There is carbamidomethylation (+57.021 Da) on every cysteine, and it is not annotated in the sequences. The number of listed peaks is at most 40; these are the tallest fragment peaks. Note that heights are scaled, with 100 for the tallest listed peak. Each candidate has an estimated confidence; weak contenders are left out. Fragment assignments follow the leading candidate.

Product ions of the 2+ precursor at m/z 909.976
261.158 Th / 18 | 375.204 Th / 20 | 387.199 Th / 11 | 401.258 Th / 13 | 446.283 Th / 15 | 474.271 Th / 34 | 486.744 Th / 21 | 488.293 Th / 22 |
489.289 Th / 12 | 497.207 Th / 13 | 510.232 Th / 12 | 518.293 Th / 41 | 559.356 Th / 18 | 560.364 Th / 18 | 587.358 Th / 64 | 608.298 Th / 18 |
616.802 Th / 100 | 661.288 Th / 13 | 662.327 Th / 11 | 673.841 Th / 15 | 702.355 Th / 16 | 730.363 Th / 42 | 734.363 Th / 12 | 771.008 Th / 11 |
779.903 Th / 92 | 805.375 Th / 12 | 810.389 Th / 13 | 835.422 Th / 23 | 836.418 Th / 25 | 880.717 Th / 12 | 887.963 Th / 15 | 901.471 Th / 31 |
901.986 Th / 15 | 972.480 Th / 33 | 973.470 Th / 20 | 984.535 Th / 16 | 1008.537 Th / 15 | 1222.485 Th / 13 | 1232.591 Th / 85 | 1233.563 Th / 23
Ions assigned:
y4 518.293
y6 734.363
y7 835.422
y8 972.480
y8^2 486.744
y10 1232.591
y10^2 616.802
y13^2 730.363
y14^2 779.903
b2 261.158
b5 474.271
b6 587.358
b9 984.535
prec-17^2 901.471
y7 13C 836.418
Assignment: IFVGGLPYHTTDETLR, very strong
PTMs: none | Calculated mass: 1817.9312 Da | Explained intensity: 63% | Bond coverage: 8 of 15 | Precursor neutral mass: 1817.937 Da | Order taken from the database: I1-F2, P7-Y8, T11-D12, E13-R16

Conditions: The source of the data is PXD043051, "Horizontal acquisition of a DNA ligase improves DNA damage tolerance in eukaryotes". Species sampled: Adineta vaga. Experimental condition: material: whole animal soluble protein extract. enzyme=trypsin. Acquisition was done on timsTOF Pro.